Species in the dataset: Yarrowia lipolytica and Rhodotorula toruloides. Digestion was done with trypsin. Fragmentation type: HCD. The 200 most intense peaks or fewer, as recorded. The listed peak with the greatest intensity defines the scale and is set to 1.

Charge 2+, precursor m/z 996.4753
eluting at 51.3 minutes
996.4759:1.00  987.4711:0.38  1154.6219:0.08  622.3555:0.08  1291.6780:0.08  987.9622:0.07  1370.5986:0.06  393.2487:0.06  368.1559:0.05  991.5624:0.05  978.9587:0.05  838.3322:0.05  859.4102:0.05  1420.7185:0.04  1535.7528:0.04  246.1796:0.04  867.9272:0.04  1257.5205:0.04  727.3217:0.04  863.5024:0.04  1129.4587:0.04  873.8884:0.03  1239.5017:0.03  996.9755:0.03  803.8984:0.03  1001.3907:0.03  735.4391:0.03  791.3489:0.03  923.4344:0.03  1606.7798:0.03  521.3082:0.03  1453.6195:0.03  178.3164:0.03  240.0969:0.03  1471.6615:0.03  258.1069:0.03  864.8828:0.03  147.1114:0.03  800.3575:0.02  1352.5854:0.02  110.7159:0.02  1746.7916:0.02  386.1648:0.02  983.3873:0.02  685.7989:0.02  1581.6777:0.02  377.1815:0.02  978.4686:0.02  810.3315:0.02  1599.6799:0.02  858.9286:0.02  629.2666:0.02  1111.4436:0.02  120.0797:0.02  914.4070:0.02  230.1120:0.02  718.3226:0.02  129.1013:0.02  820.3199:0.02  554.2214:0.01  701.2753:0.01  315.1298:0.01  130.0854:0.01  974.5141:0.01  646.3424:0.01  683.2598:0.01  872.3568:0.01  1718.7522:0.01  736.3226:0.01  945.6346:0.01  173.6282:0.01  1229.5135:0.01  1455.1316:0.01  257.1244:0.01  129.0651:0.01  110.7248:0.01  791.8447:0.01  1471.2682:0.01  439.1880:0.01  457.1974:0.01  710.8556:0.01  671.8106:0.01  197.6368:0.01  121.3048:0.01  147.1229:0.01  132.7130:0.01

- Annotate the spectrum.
  120.0797 → F immonium
129.1013 → y1-H2O
130.0854 → y1-NH3
147.1114 → y1
230.1120 → a2
240.0969 → b2-H2O
246.1796 → y2
257.1244 → int QQ
258.1069 → b2
315.1298 → int QAD
368.1559 → b3-H2O
377.1815 → int TQF
386.1648 → b3
393.2487 → y3
439.1880 → b4-H2O
457.1974 → b4
521.3082 → y4
554.2214 → b5-H2O
622.3555 → y5
629.2666 → b10 2+
646.3424 → y10 2+
683.2598 → b6-H2O
685.7989 → b11 2+
701.2753 → b6
710.8556 → y11 2+
727.3217 → b12-H2O 2+
735.4391 → y6
736.3226 → b12 2+
791.3489 → b13-H2O 2+
791.8447 → b13-H2O 2+ 13C
800.3575 → b13 2+
803.8984 → y13 2+
810.3315 → a7
820.3199 → b7-H2O
838.3322 → b7
858.9286 → y14-H2O 2+
859.4102 → y14-NH3 2+
863.5024 → y7
864.8828 → b14-H2O 2+
867.9272 → y14 2+
873.8884 → b14 2+
914.4070 → b15-H2O 2+
923.4344 → b15 2+
974.5141 → y8-NH3
983.3873 → b8-H2O
987.4711 → parent-H2O 2+
991.5624 → y8
996.4759 → parent 2+
996.9755 → parent 2+ 13C
1001.3907 → b8
1111.4436 → b9-H2O
1129.4587 → b9
1154.6219 → y9
1229.5135 → a10
1239.5017 → b10-H2O
1257.5205 → b10
1291.6780 → y10
1352.5854 → b11-H2O
1370.5986 → b11
1420.7185 → y11
1453.6195 → b12-H2O
1471.6615 → b12
1535.7528 → y12
1581.6777 → b13-H2O
1599.6799 → b13
1606.7798 → y13
1746.7916 → b14

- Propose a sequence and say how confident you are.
  1. EQQADEHYQQITQFVK 99%

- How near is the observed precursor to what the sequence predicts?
  The calculated m/z equals 996.4765; accordingly, the error equals -1.2 ppm.

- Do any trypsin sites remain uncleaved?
  No missed sites.